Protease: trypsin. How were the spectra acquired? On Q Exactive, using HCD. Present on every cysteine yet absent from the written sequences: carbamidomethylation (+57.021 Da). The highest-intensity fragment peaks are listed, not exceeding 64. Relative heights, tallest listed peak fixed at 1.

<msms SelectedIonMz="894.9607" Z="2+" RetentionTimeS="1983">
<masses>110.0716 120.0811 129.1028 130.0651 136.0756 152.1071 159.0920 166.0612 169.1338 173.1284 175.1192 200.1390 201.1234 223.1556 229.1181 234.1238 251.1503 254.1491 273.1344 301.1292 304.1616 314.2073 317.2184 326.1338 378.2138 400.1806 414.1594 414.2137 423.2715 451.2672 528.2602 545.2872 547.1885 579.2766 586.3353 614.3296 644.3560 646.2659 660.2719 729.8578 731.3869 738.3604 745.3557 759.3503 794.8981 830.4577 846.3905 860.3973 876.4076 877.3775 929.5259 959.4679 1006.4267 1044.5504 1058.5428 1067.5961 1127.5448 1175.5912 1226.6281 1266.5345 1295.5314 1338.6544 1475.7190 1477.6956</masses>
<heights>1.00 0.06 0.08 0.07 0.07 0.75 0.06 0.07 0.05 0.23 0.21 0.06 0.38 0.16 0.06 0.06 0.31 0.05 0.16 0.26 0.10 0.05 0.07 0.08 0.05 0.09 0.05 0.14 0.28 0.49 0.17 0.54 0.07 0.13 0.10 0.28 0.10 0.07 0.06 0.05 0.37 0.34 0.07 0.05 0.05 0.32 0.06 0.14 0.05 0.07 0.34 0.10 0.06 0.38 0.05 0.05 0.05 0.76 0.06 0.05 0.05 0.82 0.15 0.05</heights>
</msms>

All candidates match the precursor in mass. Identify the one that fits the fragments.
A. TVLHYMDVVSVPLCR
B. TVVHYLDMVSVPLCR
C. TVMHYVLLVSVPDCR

Candidate A, TVLHYMDVVSVPLCR.

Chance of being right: 0.99
Peak identities:
110.0716: imm H
136.0756: imm Y
173.1284: a2
175.1192: y1
201.1234: b2
223.1556: internal-LH-28
251.1503: internal-LH
273.1344: internal-HY-28
301.1292: internal-HY
314.2073: b3
414.2137: internal-LHY
423.2715: a4
451.2672: b4
528.2602: y4-17
545.2872: y4
586.3353: a5
614.3296: b5
644.3560: y5
731.3869: y6
738.3604: y12^2+
794.8981: y13^2+
830.4577: y7
860.3973: b7
929.5259: y8
959.4679: b8
1044.5504: y9
1058.5428: b9
1175.5912: y10
1226.6281: b11-18
1338.6544: y11
1475.7190: y12